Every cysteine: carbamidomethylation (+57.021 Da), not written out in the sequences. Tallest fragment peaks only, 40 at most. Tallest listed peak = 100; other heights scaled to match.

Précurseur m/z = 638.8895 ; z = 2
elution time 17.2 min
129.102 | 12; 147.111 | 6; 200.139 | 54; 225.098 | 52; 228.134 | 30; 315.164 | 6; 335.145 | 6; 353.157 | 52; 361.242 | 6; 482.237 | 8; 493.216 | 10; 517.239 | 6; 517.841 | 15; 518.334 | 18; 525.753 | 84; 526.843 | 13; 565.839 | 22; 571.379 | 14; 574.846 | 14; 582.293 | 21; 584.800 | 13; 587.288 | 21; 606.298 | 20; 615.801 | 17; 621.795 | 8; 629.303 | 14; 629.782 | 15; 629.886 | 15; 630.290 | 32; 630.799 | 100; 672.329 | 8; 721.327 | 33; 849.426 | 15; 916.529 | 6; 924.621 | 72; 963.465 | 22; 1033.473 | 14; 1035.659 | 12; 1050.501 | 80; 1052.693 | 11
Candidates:
- SHQPKKPITLK - 0.99
PTMs: none
Precursor error: -1.5 ppm
Matched intensity: 34%
Bonds covered: 5 of 10
Measured neutral mass: 1275.764 Da
Residues the ladder does not order: S1-H2, P4-K6, P7-I8, T9-L10
Fragment assignments: {"y8": 924.62, "b3": 353.16, "b2": 225.10, "b10^2": 565.84, "y9-17^2": 518.33, "y9-18^2": 517.84, "p-18^2": 629.89, "y5": 571.38, "y9^2": 526.84, "y9-17": 1035.66, "y1-18": 129.10, "y9": 1052.69, "y1": 147.11, "b3-18": 335.15, "y3": 361.24, "b8": 916.53}
Likely co-fragmented peptide: NISNKDLCASR, 2+, precursor 639.32. Ions: b2 228.13, b3 315.16, y4 493.22, y5 606.30, b6 672.33, y6 721.33, y7 849.43, y8 963.47, y9 1050.50

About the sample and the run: Recorded for this sample: run type: standard. Ion dissociation was performed by HCD. Sample: chemically synthesised peptides.